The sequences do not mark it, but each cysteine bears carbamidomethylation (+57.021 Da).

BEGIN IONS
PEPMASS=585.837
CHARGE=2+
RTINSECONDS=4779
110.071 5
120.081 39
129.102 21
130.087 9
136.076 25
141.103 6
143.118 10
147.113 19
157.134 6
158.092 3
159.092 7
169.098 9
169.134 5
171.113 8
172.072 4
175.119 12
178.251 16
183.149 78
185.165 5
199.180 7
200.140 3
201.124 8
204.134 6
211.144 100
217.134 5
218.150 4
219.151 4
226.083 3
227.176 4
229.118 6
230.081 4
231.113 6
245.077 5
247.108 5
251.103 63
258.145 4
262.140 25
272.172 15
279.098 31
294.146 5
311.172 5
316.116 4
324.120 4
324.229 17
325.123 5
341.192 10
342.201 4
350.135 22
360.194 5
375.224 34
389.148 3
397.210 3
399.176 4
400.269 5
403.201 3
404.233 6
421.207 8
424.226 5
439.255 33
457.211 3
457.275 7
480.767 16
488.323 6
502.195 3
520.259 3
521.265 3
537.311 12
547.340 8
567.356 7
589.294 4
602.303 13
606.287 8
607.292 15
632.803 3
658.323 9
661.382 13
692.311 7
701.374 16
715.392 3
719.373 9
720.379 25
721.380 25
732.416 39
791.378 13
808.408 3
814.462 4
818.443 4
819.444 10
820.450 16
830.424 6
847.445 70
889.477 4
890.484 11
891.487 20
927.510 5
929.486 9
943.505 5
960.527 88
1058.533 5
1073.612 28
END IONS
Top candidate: PLIDANFKPR (70%); PIIDANFKPR (25%)
Identified fragments for the first candidate: 120.081 (F immonium), 158.092 (y1-NH3), 175.119 (y1), 183.149 (a2), 199.180 (int LI-CO), 201.124 (int ID-CO), 211.144 (b2), 227.176 (int LI), 229.118 (int ID), 272.172 (y2), 324.229 (b3), 342.201 (int LID), 400.269 (y3), 424.226 (y7++), 439.255 (b4), 480.767 (y8++), 537.311 (y9++), 547.340 (y4), 661.382 (y5), 715.392 (y6-NH3), 732.416 (y6), 830.424 (y7-NH3), 847.445 (y7), 943.505 (y8-NH3), 960.527 (y8), 1073.612 (y9)

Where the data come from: The sample was obtained from Moorella thermoacetica ATCC 39073. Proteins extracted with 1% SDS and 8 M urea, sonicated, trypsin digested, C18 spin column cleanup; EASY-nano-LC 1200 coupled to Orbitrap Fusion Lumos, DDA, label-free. The sample: strain: ATCC 39073. Cleaved with trypsin. MS instrument: Orbitrap Fusion Lumos | fragmentation: HCD.